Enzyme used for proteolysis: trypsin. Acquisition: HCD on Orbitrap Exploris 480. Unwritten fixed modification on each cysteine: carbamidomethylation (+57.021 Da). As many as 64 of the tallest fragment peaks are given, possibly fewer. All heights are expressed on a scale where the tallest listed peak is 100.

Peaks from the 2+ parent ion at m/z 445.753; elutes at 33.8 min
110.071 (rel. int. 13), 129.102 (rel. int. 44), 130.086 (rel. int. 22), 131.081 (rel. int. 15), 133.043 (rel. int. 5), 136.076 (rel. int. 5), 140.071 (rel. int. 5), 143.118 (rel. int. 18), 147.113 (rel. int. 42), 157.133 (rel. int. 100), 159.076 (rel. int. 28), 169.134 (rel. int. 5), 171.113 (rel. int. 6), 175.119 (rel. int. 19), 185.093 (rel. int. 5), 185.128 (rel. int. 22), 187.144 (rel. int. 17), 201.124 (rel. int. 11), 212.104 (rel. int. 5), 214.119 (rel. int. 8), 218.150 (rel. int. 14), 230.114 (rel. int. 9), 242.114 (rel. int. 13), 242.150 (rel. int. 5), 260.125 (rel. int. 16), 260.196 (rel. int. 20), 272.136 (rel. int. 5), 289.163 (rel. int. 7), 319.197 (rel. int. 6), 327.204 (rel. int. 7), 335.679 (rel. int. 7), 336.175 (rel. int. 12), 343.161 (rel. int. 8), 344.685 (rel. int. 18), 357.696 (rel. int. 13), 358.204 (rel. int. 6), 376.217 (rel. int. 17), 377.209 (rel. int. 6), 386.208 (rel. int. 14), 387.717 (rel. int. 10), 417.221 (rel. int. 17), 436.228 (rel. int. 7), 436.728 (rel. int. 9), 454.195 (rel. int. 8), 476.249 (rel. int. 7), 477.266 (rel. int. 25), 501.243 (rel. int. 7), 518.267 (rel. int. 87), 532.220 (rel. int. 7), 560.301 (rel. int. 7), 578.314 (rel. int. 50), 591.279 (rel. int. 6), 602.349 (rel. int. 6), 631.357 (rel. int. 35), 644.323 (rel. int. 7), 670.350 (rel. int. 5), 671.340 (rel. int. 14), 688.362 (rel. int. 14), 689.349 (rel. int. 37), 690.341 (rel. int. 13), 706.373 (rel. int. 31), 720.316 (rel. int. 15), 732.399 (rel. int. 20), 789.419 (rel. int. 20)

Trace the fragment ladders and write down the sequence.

Precursor m/z 445.753, charge 2+, neutral mass 889.491 Da.

The y series is read from the C-terminus and starts from water plus a proton (19.018):
y1 147.113: +128.095 = K
y2 218.150: +71.037 = A
y3 319.197: +101.047 = T
y4 376.217: +57.020 = G
y5 477.266: +101.049 = T
y6 578.314: +101.048 = T
y7 706.373: +128.059 = Q
The last y ion falls 184.13 short of MH+, which corresponds to possibly A + L/I

Putting the steps together: [gap 184.13]QTTGTAK. This is not a full sequence.

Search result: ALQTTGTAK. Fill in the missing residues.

184.13 = AL (calculated 184.121)
The whole peptide comes to 889.487 Da, against 889.491 measured.

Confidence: 0.90
Ion assignments: y1-H2O = 129.102, y1-NH3 = 130.086, y1 = 147.113, a2 = 157.133, b2 = 185.128, y2-NH3 = 201.124, internal GTA-H2O = 212.104, y2 = 218.150, internal GTA = 230.114, y3 = 319.197, y7-H2O²⁺ = 344.685, y4-H2O = 358.204, y4 = 376.217, y5 = 477.266, y6-H2O = 560.301, y6 = 578.314, y7-H2O = 688.362, y7-NH3 = 689.349, y7 = 706.373
Likely interfering peptide: TGTLTQNR, 2+, precursor 445.74. Ions: b2 = 159.076, y1 = 175.119, b3 = 260.125, y2 = 289.163, y3 = 417.221, y4 = 518.267, y6 = 732.399, y7 = 789.419